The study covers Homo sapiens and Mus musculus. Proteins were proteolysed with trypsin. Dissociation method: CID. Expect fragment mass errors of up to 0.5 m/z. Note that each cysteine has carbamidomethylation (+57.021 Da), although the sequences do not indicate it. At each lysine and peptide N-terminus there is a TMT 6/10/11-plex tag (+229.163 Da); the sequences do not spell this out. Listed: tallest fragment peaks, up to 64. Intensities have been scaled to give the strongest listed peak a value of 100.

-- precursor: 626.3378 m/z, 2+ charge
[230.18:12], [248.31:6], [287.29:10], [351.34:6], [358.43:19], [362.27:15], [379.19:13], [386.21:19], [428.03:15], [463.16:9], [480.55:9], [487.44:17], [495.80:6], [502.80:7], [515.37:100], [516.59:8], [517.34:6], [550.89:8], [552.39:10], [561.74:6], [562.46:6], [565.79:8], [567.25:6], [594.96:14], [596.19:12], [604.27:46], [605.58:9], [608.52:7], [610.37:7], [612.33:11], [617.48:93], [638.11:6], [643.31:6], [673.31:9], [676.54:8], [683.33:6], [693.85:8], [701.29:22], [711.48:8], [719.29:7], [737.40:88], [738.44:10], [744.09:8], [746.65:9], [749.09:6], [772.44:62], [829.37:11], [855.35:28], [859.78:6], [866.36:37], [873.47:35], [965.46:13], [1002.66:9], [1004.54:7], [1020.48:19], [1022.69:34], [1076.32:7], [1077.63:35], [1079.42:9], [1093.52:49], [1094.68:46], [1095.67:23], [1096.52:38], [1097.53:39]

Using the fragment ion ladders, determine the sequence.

Precursor neutral mass is 1250.661 Da (m/z 626.3378, charge state 2+).

y ladder (C-terminus first), start = water + proton (19.018):
y(n) 379.19: +360.17 = a gap that this step does not resolve
y(n) 737.40: +358.21 = a gap that this step does not resolve
y(n) 866.36: +128.96 = E
y(n) 965.46: +99.10 = V
What is left from the last y ion to MH+: 286.21 = G with the terminal +229.16

From the N-terminus, the b series, with one proton (1.007) as its origin:
b1 287.29: +286.28 = G with the terminal +229.16
b2 386.21: +98.92 = V
b3 515.37: +129.16 = E
b4 701.29: +185.92 = W
b5 772.44: +71.15 = A
b6 873.47: +101.03 = T
b7 1020.48: +147.01 = F
b8 1077.63: +57.15 = G
What is left from the last b ion to MH+ less water: 156.03 = R

So the match is GVEWATFGR, and its mass works out to 1250.661 Da.

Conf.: very high, 99%
Fragment ions: 287.29 b1+, 379.19 y3+, 386.21 b2+, 463.16 y4-NH3+, 515.37 b3+, 617.48 prec-H2O++, 683.33 b4-H2O+, 701.29 b4+, 719.29 y6-H2O+, 737.40 y6+, 738.44 y6+ isotope, 772.44 b5+, 855.35 b6-H2O+, 866.36 y7+, 873.47 b6+, 965.46 y8+, 1020.48 b7+, 1077.63 b8+